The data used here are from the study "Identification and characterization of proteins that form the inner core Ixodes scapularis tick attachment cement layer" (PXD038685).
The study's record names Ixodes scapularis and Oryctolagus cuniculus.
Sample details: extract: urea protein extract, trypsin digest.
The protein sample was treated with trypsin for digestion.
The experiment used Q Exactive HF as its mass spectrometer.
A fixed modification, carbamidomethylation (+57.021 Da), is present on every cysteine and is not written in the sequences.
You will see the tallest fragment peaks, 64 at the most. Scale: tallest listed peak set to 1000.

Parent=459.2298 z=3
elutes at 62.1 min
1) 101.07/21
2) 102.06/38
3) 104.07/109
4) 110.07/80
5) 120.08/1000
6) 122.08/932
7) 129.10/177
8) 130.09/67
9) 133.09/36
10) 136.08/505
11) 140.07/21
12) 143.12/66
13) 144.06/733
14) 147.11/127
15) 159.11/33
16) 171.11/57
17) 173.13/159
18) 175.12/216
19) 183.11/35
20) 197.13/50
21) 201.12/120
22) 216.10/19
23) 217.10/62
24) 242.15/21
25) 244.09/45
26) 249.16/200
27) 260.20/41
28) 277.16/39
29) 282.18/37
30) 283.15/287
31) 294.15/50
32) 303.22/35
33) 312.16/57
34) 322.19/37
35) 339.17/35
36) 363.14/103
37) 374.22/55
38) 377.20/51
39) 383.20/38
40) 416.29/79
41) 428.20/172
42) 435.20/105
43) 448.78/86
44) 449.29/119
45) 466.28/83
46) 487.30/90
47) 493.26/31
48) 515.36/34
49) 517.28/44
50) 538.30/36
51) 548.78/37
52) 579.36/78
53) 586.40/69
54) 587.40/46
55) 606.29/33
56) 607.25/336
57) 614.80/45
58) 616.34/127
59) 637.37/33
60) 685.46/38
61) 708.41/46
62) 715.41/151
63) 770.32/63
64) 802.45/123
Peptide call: FNENYEIYKR [99%]
PTMs: none
Error: +7.8 ppm
Observed mass: 1374.668 Da
Stretches of unproven order: N2-E3, N4-Y5
What each peak is: 102.06: immonium E; 120.08: immonium F; 136.08: immonium Y; 175.12: y1; 303.22: y2; 466.28: y3; 493.26: y7 2+; 548.78: y8-H2O 2+; 579.36: y4; 606.29: y9-NH3 2+; 614.80: y9 2+; 708.41: y5